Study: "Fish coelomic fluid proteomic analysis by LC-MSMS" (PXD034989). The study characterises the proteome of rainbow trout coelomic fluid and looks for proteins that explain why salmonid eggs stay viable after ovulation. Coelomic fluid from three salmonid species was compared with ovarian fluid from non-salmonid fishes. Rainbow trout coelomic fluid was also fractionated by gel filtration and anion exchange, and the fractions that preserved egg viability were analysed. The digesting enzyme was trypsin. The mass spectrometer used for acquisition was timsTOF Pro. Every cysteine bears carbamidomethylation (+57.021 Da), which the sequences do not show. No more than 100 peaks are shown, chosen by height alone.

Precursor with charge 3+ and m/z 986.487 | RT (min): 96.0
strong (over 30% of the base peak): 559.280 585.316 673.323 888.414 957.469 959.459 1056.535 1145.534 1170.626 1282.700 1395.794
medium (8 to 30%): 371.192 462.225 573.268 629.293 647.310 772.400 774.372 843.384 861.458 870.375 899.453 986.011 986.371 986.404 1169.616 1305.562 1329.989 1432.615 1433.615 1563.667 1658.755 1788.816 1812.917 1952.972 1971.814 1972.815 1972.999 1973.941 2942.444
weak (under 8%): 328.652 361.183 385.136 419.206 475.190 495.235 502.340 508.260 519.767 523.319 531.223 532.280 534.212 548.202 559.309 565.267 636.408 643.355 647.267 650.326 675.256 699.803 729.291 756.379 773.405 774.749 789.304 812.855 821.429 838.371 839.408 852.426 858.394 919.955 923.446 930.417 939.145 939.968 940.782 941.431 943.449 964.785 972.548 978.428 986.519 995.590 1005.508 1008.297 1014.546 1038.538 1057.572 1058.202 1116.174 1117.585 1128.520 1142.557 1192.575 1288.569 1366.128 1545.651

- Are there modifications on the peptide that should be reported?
  Yes. To be listed: oxidation on M4.

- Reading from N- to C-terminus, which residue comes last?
  Arginine, R.

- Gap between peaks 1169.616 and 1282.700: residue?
  The difference is 113.084, which corresponds to leucine or isoleucine (L/I), residue mass 113.084.

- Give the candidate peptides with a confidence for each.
  ILGM[Oxidation]TDPNVVLILEQCWANTNPTGER
Estimated confidence: 99%

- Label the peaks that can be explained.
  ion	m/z
y6-17^2	328.652
y3	361.183
LEQ internal	371.192
y4	462.225
PNVVL internal	523.319
LEQC internal	531.223
b5	532.280
y5	559.280
y10^2	573.268
b6-18	629.293
PNVVLI internal	636.408
b6	647.310
y6	673.323
y7	774.372
y14^2	838.371
b8	858.394
y8	888.414
y9-18	941.431
b9	957.469
y9	959.459
b10-18	1038.538
b10	1056.535
y10-17	1128.520
y10	1145.534
b11	1169.616
b12	1282.700
y11	1305.562
y24^2	1366.128
b13	1395.794
y13-17	1545.651
y15	1788.816
b16	1812.917

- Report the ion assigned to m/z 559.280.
  You are looking at y5 at m/z 559.280, which corresponds to the last 5 residues (PTGER), charge 1+.

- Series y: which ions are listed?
  y3, y4, y5, y6, y7, y8, y9, y10, y11, y14, y15 and y24.